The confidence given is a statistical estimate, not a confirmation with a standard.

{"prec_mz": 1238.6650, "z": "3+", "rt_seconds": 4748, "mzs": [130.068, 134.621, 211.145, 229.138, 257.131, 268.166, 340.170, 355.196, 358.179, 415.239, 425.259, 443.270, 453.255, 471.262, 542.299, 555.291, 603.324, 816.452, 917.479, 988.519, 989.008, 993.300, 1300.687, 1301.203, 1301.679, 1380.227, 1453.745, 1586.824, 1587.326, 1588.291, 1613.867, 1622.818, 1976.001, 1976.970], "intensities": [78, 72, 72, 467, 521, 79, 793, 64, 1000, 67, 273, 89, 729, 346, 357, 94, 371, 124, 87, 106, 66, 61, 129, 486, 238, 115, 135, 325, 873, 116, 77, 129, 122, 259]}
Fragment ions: int. PL at 211.15 | a(2) at 229.14 | b(2) at 257.13 | int. PGL at 268.17 | b(3)-H2O at 340.17 | int. PEK at 355.20 | b(3) at 358.18 | a(4) at 443.27 | b(4)-H2O at 453.26 | b(4) at 471.26 | b(5) at 542.30 | y(5) at 603.32 | y(8) at 917.48 | y(9) at 988.52 | y(23)^2 at 1300.69 | y(17) at 1976.00
Assignment: [Delta:H(2)C(2)]-VMTIAPGLFGTPLLTSLPEKVC[Carbamidomethyl]NFLASQVPFPSR, probability 40%; or another sequence or form, probability 60%

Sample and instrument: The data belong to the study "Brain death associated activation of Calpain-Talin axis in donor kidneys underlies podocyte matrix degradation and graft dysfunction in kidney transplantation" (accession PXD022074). The sample derives from Homo sapiens. Sample details: run type: fraction series; material: kidney cortex biopsy, pooled; fraction: gel slice 19. Proteins were proteolysed with trypsin. Tandem mass spectra were obtained on Q Exactive HF.